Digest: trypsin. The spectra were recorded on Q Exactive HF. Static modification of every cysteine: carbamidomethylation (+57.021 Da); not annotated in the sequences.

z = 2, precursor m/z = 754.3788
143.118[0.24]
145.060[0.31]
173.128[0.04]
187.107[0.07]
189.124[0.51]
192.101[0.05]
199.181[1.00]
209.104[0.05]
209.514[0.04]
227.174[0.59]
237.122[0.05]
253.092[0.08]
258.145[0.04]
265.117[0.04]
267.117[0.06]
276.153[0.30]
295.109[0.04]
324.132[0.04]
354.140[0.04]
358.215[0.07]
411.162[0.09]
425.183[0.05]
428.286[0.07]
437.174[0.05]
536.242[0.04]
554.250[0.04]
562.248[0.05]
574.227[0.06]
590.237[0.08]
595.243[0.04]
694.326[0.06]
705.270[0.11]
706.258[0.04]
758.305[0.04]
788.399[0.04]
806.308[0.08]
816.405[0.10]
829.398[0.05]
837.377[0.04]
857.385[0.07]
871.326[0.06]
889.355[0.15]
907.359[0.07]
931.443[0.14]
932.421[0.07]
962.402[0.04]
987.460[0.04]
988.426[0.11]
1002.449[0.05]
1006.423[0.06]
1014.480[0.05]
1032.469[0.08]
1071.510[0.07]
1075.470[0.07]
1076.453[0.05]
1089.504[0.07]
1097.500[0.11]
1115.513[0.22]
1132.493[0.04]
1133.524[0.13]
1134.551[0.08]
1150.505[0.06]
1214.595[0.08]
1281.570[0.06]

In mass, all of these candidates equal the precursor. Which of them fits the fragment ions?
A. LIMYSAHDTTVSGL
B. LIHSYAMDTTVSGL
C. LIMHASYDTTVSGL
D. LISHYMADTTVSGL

It's A: LIMYSAHDTTVSGL. The counts of b and y ions that match are 11 for A, 8 for B, 9 for C and 8 for D.

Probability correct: 99%
Assignments:
y2+: 189.12
y3+: 276.15
y8+: 829.40
y10+: 987.46
y12+: 1281.57
b2+: 227.17
b3+: 358.22
b7+: 816.41
b8+: 931.44
b9+: 1032.47
b10+: 1133.52
y3-H2O+: 258.15
b9-H2O+: 1014.48
b10-H2O+: 1115.51
b11-H2O+: 1214.60
a2+: 199.18
int(SG): 145.06
int(VS): 187.11
int(AH): 209.10
int(HD): 253.09
int(MY-CO): 267.12
int(MY): 295.11
int(HDT): 354.14
int(SAHD): 411.16